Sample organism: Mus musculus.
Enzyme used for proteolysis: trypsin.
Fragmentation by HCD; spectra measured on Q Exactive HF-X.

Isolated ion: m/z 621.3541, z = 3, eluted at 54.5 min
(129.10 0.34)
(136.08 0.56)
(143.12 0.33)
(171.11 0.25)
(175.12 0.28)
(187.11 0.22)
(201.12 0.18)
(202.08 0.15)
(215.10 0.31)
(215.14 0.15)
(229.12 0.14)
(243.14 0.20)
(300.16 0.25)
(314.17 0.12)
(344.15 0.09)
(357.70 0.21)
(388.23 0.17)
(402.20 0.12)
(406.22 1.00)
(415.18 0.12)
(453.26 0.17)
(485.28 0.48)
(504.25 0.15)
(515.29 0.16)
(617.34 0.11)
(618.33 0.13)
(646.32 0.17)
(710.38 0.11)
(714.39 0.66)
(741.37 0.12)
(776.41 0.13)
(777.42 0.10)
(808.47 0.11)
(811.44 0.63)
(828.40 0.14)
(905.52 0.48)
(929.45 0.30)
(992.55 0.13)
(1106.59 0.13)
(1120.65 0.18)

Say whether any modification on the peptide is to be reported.
No reportable modification.

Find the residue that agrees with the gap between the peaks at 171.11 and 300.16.
Taking the difference yields 129.05, in agreement with glutamate (E), residue mass 129.04.

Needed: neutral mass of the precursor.
First m/z − 1.00728, then × 3: 1861.040 Da.

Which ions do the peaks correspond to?
a2	143.12
b2	171.11
y1	175.12
NS internal	202.08
b3	300.16
y6++	357.70
y7++	406.22
y4	504.25
y5	617.34
y6	714.39
y7	811.44
y10	1120.65

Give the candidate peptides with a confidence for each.
GLEINSKPVLPPINSQR (confident, 99%)
Another precursor seems to contribute: VDVEALENSPGATYIRK [z=3] - b2 215.10, b3 314.17, y7 808.47, y8 905.52, y9 992.55, y10 1106.59